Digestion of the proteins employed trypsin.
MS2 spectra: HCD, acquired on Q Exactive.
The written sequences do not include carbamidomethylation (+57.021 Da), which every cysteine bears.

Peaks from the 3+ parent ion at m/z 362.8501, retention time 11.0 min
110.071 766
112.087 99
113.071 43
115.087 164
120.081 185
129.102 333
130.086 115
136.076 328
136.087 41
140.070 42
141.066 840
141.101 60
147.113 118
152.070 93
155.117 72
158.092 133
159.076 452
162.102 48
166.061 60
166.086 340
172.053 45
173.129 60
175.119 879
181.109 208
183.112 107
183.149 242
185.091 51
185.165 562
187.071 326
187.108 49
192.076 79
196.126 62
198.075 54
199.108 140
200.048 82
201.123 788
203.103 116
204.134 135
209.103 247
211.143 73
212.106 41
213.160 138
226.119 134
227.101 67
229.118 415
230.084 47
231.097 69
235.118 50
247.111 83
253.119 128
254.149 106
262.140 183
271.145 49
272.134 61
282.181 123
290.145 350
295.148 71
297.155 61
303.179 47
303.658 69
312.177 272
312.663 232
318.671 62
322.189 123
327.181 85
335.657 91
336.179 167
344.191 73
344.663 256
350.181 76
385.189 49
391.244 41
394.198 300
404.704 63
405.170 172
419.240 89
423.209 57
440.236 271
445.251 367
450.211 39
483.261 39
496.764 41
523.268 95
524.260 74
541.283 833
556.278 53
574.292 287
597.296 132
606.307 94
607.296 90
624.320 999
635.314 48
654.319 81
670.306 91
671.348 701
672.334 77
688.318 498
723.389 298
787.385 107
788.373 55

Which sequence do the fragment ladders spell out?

The precursor's neutral mass is 1085.528 Da, given m/z 362.8501 and charge 3+.

y ladder (C-terminus first), start = water + proton (19.018):
y1 175.119: +156.101 = R
y2 312.177: +137.058 = H
y3 440.236: +128.059 = Q
y4 541.283: +101.047 = T
y5 688.318: +147.035 = M(+15.99)
y6 787.385: +99.067 = V
What is left from the last y ion to MH+: 299.15 = possibly L/I + W

Combined: [gap 299.15]VM[Oxidation]TQHR. These steps give only the mass of each gap.

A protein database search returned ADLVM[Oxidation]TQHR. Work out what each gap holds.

Gap 299.15 -> ADL (299.148)
Peptide mass: 1085.529 Da (calculated).

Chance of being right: 99%
Marked peaks:
110.071	imm. H
112.087	imm. R-NH3
158.092	y1-NH3
159.076	a2
175.119	y1
187.071	b2
212.106	y3-NH3²⁺
262.140	y4-H2O²⁺
271.145	y4²⁺
295.148	y2-NH3
312.177	y2
312.663	y5-CH4SO²⁺
335.657	y5-H2O²⁺
344.663	y5²⁺
385.189	y6-H2O²⁺
394.198	y6²⁺
423.209	y3-NH3
440.236	y3
523.268	y4-H2O
524.260	y4-NH3
541.283	y4
624.320	y5-CH4SO
670.306	y5-H2O
688.318	y5
723.389	y6-CH4SO
787.385	y6